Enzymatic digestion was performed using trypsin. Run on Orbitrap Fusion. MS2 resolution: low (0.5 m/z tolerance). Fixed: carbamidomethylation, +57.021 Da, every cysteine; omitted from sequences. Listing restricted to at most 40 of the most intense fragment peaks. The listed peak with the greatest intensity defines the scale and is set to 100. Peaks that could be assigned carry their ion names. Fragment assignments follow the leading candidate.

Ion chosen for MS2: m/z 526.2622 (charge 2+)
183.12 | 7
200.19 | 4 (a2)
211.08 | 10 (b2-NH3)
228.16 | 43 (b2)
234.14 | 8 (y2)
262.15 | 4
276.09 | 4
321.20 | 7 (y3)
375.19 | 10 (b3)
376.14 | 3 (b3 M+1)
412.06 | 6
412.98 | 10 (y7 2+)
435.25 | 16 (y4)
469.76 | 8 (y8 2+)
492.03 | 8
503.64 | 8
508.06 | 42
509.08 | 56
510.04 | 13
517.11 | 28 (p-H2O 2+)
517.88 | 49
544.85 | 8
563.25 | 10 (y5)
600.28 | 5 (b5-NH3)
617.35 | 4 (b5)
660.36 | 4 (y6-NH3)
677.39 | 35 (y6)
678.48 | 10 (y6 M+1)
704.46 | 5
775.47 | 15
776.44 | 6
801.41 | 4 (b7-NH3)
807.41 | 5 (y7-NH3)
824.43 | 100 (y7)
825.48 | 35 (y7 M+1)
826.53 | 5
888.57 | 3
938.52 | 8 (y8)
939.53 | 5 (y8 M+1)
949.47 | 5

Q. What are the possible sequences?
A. LNFNQNSSK
Match confidence: 99%
Alternative assignments: none found

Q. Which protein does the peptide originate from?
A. SWI/SNF complex subunit SWI3 (SWI3, P32591), residues 727 to 735.

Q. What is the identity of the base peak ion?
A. m/z 824.43 is assigned as y7, that is, the last 7 residues (FNQNSSK), charge 1+.

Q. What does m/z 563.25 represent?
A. The ion at m/z 563.25 is y5, corresponding to the last 5 residues (QNSSK), charge 1+.

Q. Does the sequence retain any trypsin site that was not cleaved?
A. Zero.